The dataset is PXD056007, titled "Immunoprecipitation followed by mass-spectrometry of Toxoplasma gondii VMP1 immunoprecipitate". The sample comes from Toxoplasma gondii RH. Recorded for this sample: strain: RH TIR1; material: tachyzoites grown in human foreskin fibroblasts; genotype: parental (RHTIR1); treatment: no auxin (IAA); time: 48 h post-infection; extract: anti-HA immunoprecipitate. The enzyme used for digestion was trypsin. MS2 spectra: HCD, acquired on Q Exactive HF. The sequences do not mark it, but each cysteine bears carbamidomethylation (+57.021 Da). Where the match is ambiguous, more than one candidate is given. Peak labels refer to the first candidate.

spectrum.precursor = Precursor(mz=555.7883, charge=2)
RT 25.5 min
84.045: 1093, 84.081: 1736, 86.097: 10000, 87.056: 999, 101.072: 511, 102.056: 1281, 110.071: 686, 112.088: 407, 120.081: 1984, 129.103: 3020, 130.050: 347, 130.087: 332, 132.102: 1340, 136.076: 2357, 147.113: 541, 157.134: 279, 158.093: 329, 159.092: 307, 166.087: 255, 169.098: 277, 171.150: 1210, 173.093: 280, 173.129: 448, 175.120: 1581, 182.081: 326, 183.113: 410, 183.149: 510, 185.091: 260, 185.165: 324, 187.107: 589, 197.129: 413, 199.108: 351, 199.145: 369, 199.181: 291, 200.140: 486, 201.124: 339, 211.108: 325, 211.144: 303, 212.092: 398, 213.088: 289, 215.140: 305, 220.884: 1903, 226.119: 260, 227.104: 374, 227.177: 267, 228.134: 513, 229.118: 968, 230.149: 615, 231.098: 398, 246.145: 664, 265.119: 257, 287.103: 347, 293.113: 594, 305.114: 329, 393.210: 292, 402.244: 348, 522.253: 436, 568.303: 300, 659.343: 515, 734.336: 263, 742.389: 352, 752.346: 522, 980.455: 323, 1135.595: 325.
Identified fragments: 132.102 -> y1 | 246.145 -> y2 | 230.149 -> b2 | 393.210 -> b3 | 522.253 -> b4 | 752.346 -> b6 | 228.134 -> y2-H2O | 229.118 -> y2-NH3 | 734.336 -> b6-H2O | 84.045 -> immonium E-H2O | 84.081 -> immonium K-NH3 | 86.097 -> immonium L/I | 87.056 -> immonium N | 102.056 -> immonium E | 136.076 -> immonium Y
Best hit: TKYETELNL
Certainty: 85%
PTMs: none
Error: +1.4 ppm
Share of listed intensity explained: 47%
Residues whose order the peaks leave open: T1-K2, T5-E6